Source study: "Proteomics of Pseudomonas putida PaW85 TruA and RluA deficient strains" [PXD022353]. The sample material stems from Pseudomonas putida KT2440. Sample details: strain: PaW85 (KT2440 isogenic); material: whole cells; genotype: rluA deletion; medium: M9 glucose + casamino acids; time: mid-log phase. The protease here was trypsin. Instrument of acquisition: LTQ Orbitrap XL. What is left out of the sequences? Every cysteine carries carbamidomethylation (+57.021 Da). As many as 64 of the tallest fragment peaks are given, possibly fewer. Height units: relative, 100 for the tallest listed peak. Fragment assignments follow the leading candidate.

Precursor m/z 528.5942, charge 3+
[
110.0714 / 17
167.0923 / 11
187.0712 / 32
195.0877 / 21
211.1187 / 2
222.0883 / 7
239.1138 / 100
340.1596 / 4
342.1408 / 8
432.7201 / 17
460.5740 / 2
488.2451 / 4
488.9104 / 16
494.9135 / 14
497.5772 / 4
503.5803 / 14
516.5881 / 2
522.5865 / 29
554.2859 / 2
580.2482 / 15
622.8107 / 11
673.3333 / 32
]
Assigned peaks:
- y(3), 342.1408
- y(5), 580.2482
- y(8)^2+, 432.7201
- y(10)^2+, 554.2859
- y(11)^2+, 622.8107
- y(12)^2+, 673.3333
- y(13)^3+, 494.9135
- b(2), 239.1138
- b(3), 340.1596
- y(2)-H2O, 187.0712
- a(2), 211.1187
- precursor-H2O^3+, 522.5865
- H immonium, 110.0714
Call: THTHKDGKVHTHEG
Est. probability: 0.90
PTMs: none; Formula: C66H102N24O22; Precursor error: +0.5 ppm; Intensity explained: 78%; Backbone bonds with an ion: 7 of 13; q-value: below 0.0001; Source protein: Metal-binding protein (PP_5378, Q88C05); Organism: Pseudomonas putida; Neutral mass: 1582.761 Da; Order not fixed by the main ion series: K5-D6, G7-V9, H10-T11, H12-G14